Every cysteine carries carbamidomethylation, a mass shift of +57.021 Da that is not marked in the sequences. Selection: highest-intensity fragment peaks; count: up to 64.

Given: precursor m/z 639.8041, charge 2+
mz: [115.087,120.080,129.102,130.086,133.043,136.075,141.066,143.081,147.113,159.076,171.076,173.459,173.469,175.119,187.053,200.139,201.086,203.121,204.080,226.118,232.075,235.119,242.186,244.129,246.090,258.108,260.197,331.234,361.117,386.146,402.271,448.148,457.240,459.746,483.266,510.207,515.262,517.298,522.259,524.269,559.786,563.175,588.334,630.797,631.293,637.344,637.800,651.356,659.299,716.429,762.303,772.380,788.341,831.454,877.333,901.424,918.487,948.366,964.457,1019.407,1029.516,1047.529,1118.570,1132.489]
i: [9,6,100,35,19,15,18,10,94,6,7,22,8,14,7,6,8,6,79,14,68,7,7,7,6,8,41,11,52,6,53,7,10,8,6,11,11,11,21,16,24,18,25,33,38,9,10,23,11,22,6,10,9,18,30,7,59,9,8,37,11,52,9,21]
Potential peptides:
  CAESDKADAALK | 0.99
PTMs: only the fixed ones
Formula: C51H87N15O21S
Theoretical neutral mass: 1277.5922 Da
Matched intensity: 80%
Bond coverage: 11 of 11
Neutral mass: 1277.594 Da
Fragment annotation:
internal-AA-CO: 115.087
y1-H2O: 129.102
y1-NH3: 130.086
a1: 133.043
internal-AA: 143.081
y1: 147.113
internal-KA: 200.139
internal-AE: 201.086
a2: 204.080
b2: 232.075
y2-H2O: 242.186
internal-DK: 244.129
internal-ADA: 258.108
y2: 260.197
y3: 331.234
b3: 361.117
y4: 402.271
b4: 448.148
y9^2: 459.746
b10^2: 510.207
y10-H2O^2: 515.262
y5: 517.298
y10^2: 524.269
y11^2: 559.786
b5: 563.175
y6: 588.334
parent-H2O^2: 630.797
parent-NH3^2: 631.293
y7: 716.429
b7: 762.303
y8: 831.454
b8: 877.333
y9: 918.487
b9: 948.366
b10: 1019.407
y10-H2O: 1029.516
y10: 1047.529
y11: 1118.570
b11: 1132.489

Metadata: Cleaved with trypsin. Tandem mass spectra were obtained on Orbitrap Fusion by means of HCD fragmentation.